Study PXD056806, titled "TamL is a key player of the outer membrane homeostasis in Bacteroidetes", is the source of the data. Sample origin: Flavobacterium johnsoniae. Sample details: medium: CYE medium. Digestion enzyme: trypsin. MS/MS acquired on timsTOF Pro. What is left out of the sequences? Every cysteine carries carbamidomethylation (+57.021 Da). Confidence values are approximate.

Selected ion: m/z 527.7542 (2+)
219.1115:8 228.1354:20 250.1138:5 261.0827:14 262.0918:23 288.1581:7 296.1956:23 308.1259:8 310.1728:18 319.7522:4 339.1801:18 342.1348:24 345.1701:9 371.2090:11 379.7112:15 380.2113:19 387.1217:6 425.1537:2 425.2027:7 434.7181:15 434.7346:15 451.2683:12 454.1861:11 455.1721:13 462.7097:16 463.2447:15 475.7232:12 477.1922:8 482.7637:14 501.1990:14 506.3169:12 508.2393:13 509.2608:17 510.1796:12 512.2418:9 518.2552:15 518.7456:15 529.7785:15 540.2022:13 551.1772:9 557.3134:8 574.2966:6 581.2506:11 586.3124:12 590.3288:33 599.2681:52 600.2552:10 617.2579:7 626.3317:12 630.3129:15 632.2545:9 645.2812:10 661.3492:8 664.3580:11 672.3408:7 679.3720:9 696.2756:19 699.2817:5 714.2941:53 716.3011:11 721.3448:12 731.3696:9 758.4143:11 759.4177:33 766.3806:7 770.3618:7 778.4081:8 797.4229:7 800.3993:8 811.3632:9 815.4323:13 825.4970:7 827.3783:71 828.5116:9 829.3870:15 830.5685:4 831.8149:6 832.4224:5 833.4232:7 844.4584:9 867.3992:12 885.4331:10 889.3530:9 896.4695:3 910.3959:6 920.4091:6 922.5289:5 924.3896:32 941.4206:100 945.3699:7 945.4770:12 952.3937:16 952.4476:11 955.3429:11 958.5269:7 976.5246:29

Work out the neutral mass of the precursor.
With 1.00728 as the proton mass, (m/z − 1.00728) × 2 = 1053.494 Da.

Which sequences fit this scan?
INIDSSDYK
Conf.: confident, 99%

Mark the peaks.
b2 228.14, y2 310.17, y3 425.20, p-H2O++ 518.75, y5-H2O 581.25, y5 599.27, b6 630.31, y6 714.29, y7 827.38, y8-NH3 924.39, y8 941.42

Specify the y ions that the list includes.
y2, y3, y5, y6, y7 and y8.

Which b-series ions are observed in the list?
b2 and b6.